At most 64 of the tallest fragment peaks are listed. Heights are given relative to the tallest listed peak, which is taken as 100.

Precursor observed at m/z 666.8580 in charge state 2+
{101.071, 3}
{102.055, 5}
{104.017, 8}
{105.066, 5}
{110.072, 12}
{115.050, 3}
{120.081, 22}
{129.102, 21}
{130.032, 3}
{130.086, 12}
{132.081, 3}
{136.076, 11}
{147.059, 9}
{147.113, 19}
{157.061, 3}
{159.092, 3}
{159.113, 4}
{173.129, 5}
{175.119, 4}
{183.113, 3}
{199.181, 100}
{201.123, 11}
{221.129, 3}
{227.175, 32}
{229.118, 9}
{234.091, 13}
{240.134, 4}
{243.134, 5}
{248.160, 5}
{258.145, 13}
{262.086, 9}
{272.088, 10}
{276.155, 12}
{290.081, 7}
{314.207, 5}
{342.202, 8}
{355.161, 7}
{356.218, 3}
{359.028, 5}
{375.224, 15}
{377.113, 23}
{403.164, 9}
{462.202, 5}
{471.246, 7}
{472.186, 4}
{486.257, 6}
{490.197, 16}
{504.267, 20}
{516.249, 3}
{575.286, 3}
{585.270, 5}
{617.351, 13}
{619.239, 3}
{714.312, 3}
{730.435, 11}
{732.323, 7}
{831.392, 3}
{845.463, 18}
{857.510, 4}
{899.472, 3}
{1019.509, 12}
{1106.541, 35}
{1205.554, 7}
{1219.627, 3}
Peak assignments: 147.113 [y1]; 276.155 [y2]; 375.224 [y3]; 504.267 [y4]; 617.351 [y5]; 730.435 [y6]; 845.463 [y7]; 1019.509 [y8]; 1106.541 [y9]; 1219.627 [y10]; 227.175 [b2]; 314.207 [b3]; 129.102 [y1-H2O]; 130.086 [y1-NH3]; 258.145 [y2-H2O]; 486.257 [y4-H2O]; 585.270 [b5-H2O]; 199.181 [a2]; 173.129 [int(LS-CO)]; 183.113 [int(LS-H2O)]; 201.123 [int(LS)]; 229.118 [int(DL)]; 234.091 [int(SC(+71.04)-CO)]; 243.134 [int(IE)]; 262.086 [int(SC(+71.04))]; 290.081 [int(C(+71.04)D)]; 342.202 [int(DLI)]; 356.218 [int(LIE)]; 377.113 [int(SC(+71.04)D)]; 403.164 [int(C(+71.04)DL)]; 471.246 [int(DLIE)]; 490.197 [int(LSC(+71.04)D)]; 516.249 [int(C(+71.04)DLI)]; 102.055 [immonium E]
Peptide: LLSC(+71.04)DLIEVEK 90%
Formula: C58H101N13O20S; Precursor mass error: +0.6 ppm; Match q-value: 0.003; Protein match: 40S ribosomal protein S7 (PF3D7_1302800, Q8IET7); Residues: 44-54; Organism: Plasmodium falciparum; Precursor neutral mass: 1331.701 Da; Order not fixed by the main ion series: none

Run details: The sample was obtained from Plasmodium falciparum 3D7. Recorded for this sample: strain: 3D7; genotype: PfMed31 HA-tagged; treatment: bait: PfMed31-HA. Peptides were generated by digestion with trypsin. The instrument in this experiment was Q Exactive.